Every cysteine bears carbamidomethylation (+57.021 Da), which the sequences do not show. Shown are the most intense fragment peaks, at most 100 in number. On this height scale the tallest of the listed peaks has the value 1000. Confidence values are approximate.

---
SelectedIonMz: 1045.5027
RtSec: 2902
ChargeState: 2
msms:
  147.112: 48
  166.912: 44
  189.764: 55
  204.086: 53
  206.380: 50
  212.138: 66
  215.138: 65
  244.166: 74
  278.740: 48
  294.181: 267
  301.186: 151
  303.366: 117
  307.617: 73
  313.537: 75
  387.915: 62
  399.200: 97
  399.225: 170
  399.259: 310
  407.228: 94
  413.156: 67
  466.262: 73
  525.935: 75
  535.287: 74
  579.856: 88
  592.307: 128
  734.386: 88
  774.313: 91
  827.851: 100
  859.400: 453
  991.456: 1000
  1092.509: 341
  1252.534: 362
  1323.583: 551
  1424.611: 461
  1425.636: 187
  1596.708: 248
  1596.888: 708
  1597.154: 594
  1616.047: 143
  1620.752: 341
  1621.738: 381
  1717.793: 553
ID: LTGTPPVTACTPCAAGSFGPK (0.99)
Monoisotopic mass: 2088.9972 Da | Mass error: -3.1 ppm | Protein match: MRH domain-containing protein (A0A3Q0KQP6) | Taxon: Schistosoma mansoni
Assignments:
y1 147.112
b2 215.138
y2 244.166
internal PPV 294.181
y3 301.186
internal PPVTA 466.262
y5 535.287
y6 592.307
y8 734.386
y17²⁺ 859.400
y10 991.456
y11 1092.509
y12 1252.534
y13 1323.583
y14 1424.611
y16 1620.752
y17 1717.793

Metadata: The sample analysed here came from Schistosoma mansoni. Experimental condition: material: esophageal fragment of adult worm; time: adult, 45 days after mouse infection. Digestion: trypsin. The experiment used Q Exactive HF as its mass spectrometer.